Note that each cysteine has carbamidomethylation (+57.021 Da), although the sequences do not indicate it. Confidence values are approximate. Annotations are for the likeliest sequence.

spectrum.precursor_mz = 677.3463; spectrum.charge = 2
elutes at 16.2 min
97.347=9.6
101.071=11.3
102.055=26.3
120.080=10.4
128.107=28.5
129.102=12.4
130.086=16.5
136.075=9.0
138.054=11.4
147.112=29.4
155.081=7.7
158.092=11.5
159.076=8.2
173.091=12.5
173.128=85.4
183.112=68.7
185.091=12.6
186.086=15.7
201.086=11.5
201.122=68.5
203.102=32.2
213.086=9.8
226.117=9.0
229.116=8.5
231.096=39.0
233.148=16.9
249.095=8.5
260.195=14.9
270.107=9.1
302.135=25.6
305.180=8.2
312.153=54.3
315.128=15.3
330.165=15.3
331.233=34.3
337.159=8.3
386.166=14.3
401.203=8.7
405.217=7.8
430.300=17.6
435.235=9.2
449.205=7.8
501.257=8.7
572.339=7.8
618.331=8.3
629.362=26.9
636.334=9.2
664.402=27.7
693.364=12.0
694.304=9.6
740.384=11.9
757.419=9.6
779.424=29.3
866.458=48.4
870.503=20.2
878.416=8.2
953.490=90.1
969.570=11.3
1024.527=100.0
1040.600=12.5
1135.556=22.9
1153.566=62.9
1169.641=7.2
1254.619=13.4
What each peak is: 102.06 immonium E | 120.08 immonium F | 129.10 y1-H2O | 130.09 y1-NH3 | 147.11 y1 | 159.08 int. AS | 173.09 int. EA-CO | 173.13 a2 | 183.11 b2-H2O | 201.09 int. EA | 201.12 b2 | 203.10 int. TE-CO | 213.09 int. TE-H2O | 231.10 int. TE | 260.20 y2 | 302.14 int. TEA | 312.15 b3-H2O | 330.17 b3 | 331.23 y3 | 401.20 b4 | 430.30 y4 | 449.21 int. DSFV | 664.40 y6 | 779.42 y7 | 866.46 y8 | 953.49 y9 | 1024.53 y10 | 1135.56 y11-H2O | 1153.57 y11 | 1254.62 y12
Possible identities:
* VTEASSDSFVAIK [confident, 99%]
Calculated mass: 1352.6824 Da | Mass error: -3.2 ppm | Share of listed intensity explained: 72% | Cleavages seen: 11 of 12 | Protein match: UBX domain-containing protein 4 (UBXN4, A0A8C0SKX6) | Position in protein: 45-57 | Protein's organism: Canis lupus | Measured neutral mass: 1352.678 Da | Residues whose order the peaks leave open: S8-F9

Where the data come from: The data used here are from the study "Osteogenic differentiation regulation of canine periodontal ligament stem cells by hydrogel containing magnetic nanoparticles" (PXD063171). Sample species: Canis lupus lupus. Sample details: material: periodontal ligament stem cells. Digestion was done with trypsin. Spectrometer: Q Exactive.